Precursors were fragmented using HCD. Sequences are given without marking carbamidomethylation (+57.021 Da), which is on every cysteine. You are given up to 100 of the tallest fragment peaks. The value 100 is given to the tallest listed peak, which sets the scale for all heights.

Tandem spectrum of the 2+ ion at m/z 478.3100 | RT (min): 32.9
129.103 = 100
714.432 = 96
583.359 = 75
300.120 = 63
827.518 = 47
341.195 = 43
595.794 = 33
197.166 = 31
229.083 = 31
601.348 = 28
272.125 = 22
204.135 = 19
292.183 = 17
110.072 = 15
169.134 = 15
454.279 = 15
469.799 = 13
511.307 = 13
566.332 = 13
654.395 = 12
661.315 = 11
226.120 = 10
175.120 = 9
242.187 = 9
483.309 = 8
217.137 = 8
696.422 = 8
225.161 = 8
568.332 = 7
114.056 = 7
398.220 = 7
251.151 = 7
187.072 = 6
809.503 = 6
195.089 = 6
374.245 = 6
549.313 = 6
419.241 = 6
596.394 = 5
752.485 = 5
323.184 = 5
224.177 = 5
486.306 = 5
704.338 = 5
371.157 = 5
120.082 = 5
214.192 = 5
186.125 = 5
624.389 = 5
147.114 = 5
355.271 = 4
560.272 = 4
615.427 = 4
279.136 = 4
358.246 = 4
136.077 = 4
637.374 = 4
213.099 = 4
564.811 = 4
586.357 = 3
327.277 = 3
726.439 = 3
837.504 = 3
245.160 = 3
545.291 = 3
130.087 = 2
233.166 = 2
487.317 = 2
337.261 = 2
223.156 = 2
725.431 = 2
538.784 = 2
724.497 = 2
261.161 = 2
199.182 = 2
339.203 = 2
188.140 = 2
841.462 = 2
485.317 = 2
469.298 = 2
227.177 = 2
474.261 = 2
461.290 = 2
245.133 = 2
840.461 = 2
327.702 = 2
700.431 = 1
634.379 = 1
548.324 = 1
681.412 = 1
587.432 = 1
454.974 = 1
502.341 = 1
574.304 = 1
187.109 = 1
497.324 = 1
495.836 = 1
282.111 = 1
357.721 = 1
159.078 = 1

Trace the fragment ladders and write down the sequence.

The 2+ precursor at m/z 478.3100 corresponds to a neutral mass of 954.605 Da.

y series from the C-terminal end, starting value H2O + H+ (19.018):
y1 147.114: +128.096 = K
y2 204.135: +57.021 = G
y3 341.195: +137.060 = H
y4 454.279: +113.084 = L/I
y5 601.348: +147.069 = F
y6 714.432: +113.084 = L/I
y7 827.518: +113.086 = L/I
Going from the last y ion to the whole peptide (MH+): 128.09 = K

b ladder (N-terminus first), start = proton (1.007):
b2 242.187: +241.180 = a gap that could be K + L/I
b3 355.271: +113.084 = L/I
b4 502.341: +147.070 = F
b5 615.427: +113.086 = L/I
b6 752.485: +137.058 = H
b7 809.503: +57.018 = G
From the final b ion to the full peptide (MH+, water subtracted): 128.10 = K

The peptide in the match is KIIFLHGK, at 954.601 Da by calculation. Note that the steps do not separate L from I.

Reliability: secure
What each peak is:
147.114: y1
204.135: y2
341.195: y3
454.279: y4
601.348: y5
714.432: y6
357.721: y6 2+
827.518: y7
242.187: b2
355.271: b3
502.341: b4
615.427: b5
752.485: b6
809.503: b7
129.103: y1-H2O
130.087: y1-NH3
186.125: y2-H2O
187.109: y2-NH3
323.184: y3-H2O
224.177: b2-H2O
225.161: b2-NH3
337.261: b3-H2O
485.317: b4-NH3
214.192: a2
327.277: a3
587.432: a5
469.799: prec-NH3 2+
374.245: int IIF
398.220: int FLH
511.307: int IFLH
110.072: immonium H
120.082: immonium F